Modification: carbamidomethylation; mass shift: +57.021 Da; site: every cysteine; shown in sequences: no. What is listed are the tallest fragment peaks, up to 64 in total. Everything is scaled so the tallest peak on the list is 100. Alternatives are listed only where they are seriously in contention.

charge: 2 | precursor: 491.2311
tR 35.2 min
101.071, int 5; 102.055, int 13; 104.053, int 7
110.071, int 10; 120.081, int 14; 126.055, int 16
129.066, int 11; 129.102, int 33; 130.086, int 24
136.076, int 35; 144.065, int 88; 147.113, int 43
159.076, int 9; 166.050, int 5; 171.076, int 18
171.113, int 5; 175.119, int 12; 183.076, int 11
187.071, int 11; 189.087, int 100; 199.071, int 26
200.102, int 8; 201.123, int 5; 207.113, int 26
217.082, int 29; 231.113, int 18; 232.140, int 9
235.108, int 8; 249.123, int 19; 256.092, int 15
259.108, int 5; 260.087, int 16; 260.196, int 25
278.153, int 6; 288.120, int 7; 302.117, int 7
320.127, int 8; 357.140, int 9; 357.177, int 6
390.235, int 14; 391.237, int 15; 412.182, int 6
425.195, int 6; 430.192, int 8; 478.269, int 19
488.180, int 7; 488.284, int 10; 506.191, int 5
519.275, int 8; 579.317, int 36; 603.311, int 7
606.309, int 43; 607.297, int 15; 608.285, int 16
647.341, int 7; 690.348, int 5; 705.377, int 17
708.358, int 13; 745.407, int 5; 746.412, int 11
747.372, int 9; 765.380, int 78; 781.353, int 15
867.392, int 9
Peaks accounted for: 147.113 [y1], 260.196 [y2], 391.237 [y3], 478.269 [y4], 579.317 [y5], 708.358 [y6], 765.380 [y7], 217.082 [b2], 129.102 [y1-H2O], 130.086 [y1-NH3], 690.348 [y6-H2O], 747.372 [y7-H2O], 199.071 [b2-H2O], 256.092 [b3-H2O], 189.087 [a2], 159.076 [TG internal], 187.071 [GE internal], 288.120 [TGE internal], 302.117 [TSM-H2O internal], 320.127 [TSM internal], 102.055 [imm(E)], 104.053 [imm(M)]
Best candidate: DTGETSMLK
Conf.: 99%
Modifications: none
Elemental formula: C39H68N10O17S
Theoretical neutral mass: 980.4485 Da
Precursor mass error: -0.8 ppm
Cleavages seen: 7 of 8
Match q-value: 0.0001
Observed mass: 980.448 Da
Residues whose order the peaks leave open: D1-T2

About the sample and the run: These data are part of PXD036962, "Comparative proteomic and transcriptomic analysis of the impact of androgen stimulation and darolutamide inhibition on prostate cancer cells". Organism: Homo sapiens. Recorded for this sample: strain: VCaP; material: prostate cancer cell line. The enzyme used for digestion was trypsin. Note that the data were acquired on Q Exactive Plus with HCD fragmentation.